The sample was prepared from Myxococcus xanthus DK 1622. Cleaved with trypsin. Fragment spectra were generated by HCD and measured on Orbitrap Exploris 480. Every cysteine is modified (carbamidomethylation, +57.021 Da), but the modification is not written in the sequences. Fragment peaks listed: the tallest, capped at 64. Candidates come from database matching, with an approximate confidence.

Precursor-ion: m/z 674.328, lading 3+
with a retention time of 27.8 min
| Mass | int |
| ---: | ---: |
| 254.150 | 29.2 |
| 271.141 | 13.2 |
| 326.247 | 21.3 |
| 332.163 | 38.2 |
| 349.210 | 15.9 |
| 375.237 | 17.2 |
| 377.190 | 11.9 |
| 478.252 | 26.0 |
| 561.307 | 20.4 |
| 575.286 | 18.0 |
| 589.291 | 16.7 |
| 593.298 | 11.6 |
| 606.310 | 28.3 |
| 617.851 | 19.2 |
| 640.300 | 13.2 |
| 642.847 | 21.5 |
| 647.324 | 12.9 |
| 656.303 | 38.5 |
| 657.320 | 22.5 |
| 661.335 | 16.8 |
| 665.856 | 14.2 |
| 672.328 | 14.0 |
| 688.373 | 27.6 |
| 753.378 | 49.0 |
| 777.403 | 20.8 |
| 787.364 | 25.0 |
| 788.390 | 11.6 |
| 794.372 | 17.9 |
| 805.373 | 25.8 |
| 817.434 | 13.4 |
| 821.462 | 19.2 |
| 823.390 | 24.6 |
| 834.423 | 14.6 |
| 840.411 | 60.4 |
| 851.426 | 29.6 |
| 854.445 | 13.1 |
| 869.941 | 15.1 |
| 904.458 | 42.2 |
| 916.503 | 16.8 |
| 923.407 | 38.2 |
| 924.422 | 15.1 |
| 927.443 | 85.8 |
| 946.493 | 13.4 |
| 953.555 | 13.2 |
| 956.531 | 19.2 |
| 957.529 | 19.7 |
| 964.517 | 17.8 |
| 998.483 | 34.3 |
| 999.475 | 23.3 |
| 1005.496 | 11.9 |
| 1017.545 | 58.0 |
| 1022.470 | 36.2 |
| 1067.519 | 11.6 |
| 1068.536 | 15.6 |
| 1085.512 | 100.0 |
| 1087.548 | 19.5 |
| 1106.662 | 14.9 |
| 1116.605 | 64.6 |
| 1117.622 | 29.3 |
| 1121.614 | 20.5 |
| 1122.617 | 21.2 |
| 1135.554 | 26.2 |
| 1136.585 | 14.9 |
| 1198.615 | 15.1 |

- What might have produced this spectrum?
  - ASLSTESFISASSFQETTK, probability 0.99

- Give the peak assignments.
  y(3) = 349.21 | y(4) = 478.25 | y(5) = 606.31 | y(6) = 753.38 | y(6)++ = 377.19 | y(7) = 840.41 | y(8) = 927.44 | y(9) = 998.48 | y(10) = 1085.51 | b(6) = 589.29 | b(8) = 823.39 | b(3)-H2O = 254.15 | b(8)-H2O = 805.37 | b(10)-H2O = 1005.50

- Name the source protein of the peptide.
  DNA-directed RNA polymerase subunit beta' (rpoC, Q1D7U2), residues 1303 to 1321.